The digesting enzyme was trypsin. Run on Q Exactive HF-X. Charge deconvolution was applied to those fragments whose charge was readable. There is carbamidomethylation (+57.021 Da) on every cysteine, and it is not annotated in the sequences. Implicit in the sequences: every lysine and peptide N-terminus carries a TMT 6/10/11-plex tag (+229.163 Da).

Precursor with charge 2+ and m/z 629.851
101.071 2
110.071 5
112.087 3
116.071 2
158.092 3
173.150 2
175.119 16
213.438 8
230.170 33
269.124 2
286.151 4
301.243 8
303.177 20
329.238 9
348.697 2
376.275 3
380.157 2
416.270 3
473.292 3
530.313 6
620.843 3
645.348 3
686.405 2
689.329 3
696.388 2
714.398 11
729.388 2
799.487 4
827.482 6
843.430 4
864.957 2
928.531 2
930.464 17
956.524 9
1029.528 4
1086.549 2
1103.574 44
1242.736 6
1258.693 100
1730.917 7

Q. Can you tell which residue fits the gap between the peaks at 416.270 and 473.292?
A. The spacing comes out at 57.022. That corresponds to glycine (G), residue mass 57.021.

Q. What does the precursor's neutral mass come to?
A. First m/z − 1.00728, then × 2: 1257.687 Da.

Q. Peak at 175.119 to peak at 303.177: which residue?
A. Difference 128.058, in line with glutamine (Q) (residue mass 128.059).

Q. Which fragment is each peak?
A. 175.119 (y1) | 303.177 (y2) | 729.388 (y6) | 843.430 (y8) | 930.464 (y9) | 329.238 (b1) | 416.270 (b2) | 473.292 (b3) | 530.313 (b4) | 714.398 (b6) | 827.482 (b7) | 956.524 (b8) | 158.092 (y1-NH3) | 286.151 (y2-NH3) | 696.388 (b6-H2O) | 301.243 (a1) | 686.405 (a6) | 799.487 (a7) | 928.531 (a8) | 620.843 (prec-H2O++) | 1258.693 (prec) | 101.071 (imm. Q) | 112.087 (imm. R-NH3) | 230.170 (whole tag)

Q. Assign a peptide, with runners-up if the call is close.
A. VSGGPSLEQR (confidence 99%)

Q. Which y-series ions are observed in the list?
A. y1, y2, y6, y8 and y9.